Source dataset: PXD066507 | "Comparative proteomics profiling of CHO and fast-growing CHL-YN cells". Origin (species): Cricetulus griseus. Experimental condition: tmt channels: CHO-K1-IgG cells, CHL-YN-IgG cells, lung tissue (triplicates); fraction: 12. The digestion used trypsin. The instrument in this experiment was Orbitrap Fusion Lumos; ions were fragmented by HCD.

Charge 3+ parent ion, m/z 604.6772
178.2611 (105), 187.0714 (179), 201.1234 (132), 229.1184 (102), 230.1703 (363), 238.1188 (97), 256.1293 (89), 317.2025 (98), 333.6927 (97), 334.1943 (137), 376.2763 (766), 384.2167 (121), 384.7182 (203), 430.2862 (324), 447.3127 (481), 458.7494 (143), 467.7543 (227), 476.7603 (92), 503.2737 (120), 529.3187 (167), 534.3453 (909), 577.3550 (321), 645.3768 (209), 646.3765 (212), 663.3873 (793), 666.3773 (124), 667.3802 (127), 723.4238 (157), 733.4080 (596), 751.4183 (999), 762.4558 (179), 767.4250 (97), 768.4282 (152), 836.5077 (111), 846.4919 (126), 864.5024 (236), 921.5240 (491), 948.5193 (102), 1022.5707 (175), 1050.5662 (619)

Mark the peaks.
376.2763: y1 +K(+229.16)
447.3127: y2 +A
534.3453: y3 +S
663.3873: y4 +E
762.4558: y5 +V
948.5193: y7 +GE
317.2025: b1 +(+229.16)-S
430.2862: b2 +L
577.3550: b3 +F
751.4183: b5 +SS
864.5024: b6 +I
921.5240: b7 +G
1050.5662: b8 +E
645.3768: y4-H2O
646.3765: b4-H2O
733.4080: b5-H2O
846.4919: b6-H2O
723.4238: a5
836.5077: a6
1022.5707: a8
187.0714: internal GE
201.1234: internal SI
229.1184: internal EV
230.1703: intact tag

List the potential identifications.
(+229.16)-SLFSSIGEVESAK(+229.16), 0.99

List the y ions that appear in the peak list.
y1, y2, y3, y4, y5 and y7.

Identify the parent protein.
ELAV-like protein (I79_013537, G3HRR5), residues 30 to 42 (other genes whose proteins hold it: 1).

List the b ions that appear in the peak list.
b1, b2, b3, b5, b6, b7 and b8.

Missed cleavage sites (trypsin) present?
No.